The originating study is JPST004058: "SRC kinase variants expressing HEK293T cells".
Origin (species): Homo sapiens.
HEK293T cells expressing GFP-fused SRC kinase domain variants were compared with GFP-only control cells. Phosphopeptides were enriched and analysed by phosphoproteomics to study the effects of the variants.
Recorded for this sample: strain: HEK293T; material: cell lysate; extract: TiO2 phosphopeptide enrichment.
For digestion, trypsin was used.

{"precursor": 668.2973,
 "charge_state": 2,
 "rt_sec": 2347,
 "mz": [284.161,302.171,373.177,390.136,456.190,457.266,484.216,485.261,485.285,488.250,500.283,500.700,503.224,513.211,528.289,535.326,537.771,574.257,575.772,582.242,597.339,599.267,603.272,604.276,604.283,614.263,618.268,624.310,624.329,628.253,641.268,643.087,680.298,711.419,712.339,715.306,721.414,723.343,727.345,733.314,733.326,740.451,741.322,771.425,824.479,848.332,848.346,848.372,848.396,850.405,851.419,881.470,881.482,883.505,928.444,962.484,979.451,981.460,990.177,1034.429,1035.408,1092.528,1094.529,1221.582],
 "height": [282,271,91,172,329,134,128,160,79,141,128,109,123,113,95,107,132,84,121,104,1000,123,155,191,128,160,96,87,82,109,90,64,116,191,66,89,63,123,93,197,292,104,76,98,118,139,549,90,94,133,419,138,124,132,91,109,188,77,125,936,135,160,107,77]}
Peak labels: 390.136 y2, 503.224 y3, 604.276 y4, 733.314 y5, 848.346 y6, 1034.429 y7, 574.257 y8++, 302.171 b3, 488.250 b4, 603.272 b5, 715.306 y5-H2O, 284.161 b3-H2O, 928.444 b8-H2O
First choice: TSIWDETLY[+79.9663]K
Certainty: 99%
PTMs: phosphorylation on Y9
Molecular formula: C58H87N12O22P
Calculated monoisotopic mass: 1334.5795 Da
Precursor error: +0.4 ppm
Intensity explained: 31%
Cleavages seen: 7 of 9
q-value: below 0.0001
Precursor neutral mass: 1334.580 Da
Order not fixed by the main ion series: T1-S2, Y9-K10